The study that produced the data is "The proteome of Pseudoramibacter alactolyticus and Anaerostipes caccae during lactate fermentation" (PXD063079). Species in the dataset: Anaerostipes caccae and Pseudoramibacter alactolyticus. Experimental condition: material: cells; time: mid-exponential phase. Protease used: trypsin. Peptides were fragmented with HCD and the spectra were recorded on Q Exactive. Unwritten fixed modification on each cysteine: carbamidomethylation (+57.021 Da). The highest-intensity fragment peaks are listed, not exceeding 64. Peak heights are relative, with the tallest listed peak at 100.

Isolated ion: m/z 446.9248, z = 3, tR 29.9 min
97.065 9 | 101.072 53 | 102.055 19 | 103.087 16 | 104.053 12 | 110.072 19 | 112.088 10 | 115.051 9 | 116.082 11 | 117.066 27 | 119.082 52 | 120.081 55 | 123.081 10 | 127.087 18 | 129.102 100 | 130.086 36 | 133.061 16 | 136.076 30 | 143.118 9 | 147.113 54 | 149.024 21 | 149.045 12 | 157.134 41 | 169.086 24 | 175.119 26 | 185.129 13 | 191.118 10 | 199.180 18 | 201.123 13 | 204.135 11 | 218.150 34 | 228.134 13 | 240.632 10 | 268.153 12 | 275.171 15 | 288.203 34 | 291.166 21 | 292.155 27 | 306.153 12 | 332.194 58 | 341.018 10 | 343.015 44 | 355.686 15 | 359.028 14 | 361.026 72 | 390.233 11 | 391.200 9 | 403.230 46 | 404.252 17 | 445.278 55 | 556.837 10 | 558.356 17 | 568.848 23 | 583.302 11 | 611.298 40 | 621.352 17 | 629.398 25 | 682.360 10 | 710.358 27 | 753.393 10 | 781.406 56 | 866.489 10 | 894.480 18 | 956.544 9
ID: PERPMVAILGGAK - 99%
Mass error: +2.7 ppm
Share of listed intensity explained: 45%
From protein: Phosphoglycerate kinase (pgk, B0MGD2)
Location: 189-201
Observed mass: 1337.753 Da
Fragment ions: {"y1": 147.113, "y2": 218.150, "y3": 275.171, "y4": 332.194, "y5": 445.278, "y6": 558.356, "y7": 629.398, "y10": 956.544, "y11²⁺": 556.837, "y12²⁺": 621.352, "b4²⁺": 240.632, "b5": 611.298, "b5²⁺": 306.153, "b6": 710.358, "b6²⁺": 355.686, "b7": 781.406, "b7²⁺": 391.200, "b8": 894.480, "y1-H2O": 129.102, "y1-NH3": 130.086, "y2-NH3": 201.123, "a5": 583.302, "a8": 866.489, "internal LGG": 228.134, "imm. E": 102.055, "imm. M": 104.053, "imm. R-NH3": 112.088}